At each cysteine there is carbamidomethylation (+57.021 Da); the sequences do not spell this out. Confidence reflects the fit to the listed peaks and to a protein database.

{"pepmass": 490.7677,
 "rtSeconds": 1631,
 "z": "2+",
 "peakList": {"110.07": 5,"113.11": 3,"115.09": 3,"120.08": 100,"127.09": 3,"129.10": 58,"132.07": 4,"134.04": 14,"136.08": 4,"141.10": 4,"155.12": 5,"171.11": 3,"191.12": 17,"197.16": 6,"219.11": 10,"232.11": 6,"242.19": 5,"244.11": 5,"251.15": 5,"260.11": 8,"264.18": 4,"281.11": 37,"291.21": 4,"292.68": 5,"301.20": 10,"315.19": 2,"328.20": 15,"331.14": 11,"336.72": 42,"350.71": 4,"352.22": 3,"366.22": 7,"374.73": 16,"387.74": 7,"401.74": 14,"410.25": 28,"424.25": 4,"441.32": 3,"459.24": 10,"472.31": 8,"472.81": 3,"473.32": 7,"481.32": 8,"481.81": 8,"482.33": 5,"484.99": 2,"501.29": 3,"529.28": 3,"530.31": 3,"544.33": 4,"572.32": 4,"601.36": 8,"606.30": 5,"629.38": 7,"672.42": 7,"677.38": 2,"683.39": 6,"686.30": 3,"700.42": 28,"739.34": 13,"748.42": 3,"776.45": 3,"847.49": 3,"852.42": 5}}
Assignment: KIKCVAFD
Confidence in the match: secure
Mods: only the fixed ones
Error: +4.8 ppm
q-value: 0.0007
Protein match: Galectin-1 (LGALS1, P09382)
Position in protein: 128-135
Protein's organism: Homo sapiens
Residues the ladder does not order: K3-C4
Assignments: 120.08 -> imm(F) | 134.04 -> y1 | 242.19 -> b2 | 281.11 -> y2 | 315.19 -> b5^2+ | 331.14 -> internal-CVA | 350.71 -> b6^2+ | 424.25 -> b7^2+ | 459.24 -> internal-KCVA | 501.29 -> internal-IKCV | 530.31 -> b4 | 629.38 -> b5 | 672.42 -> a6 | 683.39 -> b6-NH3 | 700.42 -> b6 | 739.34 -> y6 | 847.49 -> b7 | 852.42 -> y7

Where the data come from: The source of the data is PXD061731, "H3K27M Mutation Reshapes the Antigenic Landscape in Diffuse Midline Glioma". Material from Homo sapiens was analysed. The sample: strain: BT245; material: cells; genotype: H3K27M knockout (mutant H3F3A allele disrupted); health: diffuse midline glioma, H3K27-altered; treatment: untreated; medium: tumour stem medium; extract: HLA class I immunoprecipitation (W6/32). A protease was not used on the sample before the peptides were measured. The fragmentation method was HCD, and the measurements were made on Orbitrap Exploris 480.